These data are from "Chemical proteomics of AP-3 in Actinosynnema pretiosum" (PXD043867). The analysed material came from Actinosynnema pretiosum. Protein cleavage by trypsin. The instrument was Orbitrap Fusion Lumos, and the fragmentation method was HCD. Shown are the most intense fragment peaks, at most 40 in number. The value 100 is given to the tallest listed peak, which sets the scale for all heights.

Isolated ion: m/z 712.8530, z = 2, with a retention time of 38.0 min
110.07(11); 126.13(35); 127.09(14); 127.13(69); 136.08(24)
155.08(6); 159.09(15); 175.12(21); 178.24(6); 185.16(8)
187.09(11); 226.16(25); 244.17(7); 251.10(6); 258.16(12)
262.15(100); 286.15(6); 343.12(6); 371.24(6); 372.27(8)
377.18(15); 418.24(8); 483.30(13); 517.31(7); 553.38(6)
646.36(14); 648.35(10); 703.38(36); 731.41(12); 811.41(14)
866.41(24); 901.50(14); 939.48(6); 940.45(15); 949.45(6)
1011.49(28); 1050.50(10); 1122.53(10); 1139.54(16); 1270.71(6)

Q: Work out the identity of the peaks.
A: 175.12 [y1]; 418.24 [y4]; 517.31 [y5]; 648.35 [y6]; 811.41 [y7]; 940.45 [y8]; 1011.49 [y9]; 1139.54 [y10]; 286.15 [b2]; 1122.53 [y10-NH3]; 258.16 [a2]; 136.08 [Y immonium]; 159.09 [W immonium]

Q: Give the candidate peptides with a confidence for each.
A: VWQAEYMVSGVR
Posterior probability: 0.99

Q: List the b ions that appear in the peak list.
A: b2.

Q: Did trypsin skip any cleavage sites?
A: None.